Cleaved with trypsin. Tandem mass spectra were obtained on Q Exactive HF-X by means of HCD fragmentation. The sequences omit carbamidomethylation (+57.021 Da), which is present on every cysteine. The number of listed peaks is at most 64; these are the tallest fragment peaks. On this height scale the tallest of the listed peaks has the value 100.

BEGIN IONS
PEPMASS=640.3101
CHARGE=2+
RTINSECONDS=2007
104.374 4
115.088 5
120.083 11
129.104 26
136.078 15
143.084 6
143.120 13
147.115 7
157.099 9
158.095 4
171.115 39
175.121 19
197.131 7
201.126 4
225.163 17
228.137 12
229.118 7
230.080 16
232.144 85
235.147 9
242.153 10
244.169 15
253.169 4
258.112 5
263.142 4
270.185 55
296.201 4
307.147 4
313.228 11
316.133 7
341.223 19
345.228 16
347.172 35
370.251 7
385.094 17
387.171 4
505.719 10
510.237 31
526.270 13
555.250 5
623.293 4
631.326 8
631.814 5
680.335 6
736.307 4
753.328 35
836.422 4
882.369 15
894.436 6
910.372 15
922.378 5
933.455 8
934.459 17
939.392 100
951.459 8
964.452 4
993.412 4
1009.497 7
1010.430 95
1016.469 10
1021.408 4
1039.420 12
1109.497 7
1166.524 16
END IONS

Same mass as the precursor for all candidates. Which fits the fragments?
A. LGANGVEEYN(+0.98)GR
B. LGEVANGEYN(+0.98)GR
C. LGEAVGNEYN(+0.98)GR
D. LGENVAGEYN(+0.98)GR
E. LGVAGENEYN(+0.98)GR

Chosen: E (LGVAGENEYN(+0.98)GR).

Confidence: near certain
Peak assignments: 129.104: internal GV-CO; 136.078: Y immonium; 143.120: a(2); 157.099: internal GV; 158.095: y(1)-NH3; 171.115: b(2); 175.121: y(1); 228.137: internal GVA; 232.144: y(2); 258.112: internal AGE; 270.185: b(3); 313.228: a(4); 341.223: b(4); 347.172: y(3); 505.719: y(9)++; 510.237: y(4); 555.250: y(10)++; 753.328: y(6); 882.369: y(7); 939.392: y(8); 993.412: y(9)-NH3; 1010.430: y(9); 1109.497: y(10); 1166.524: y(11)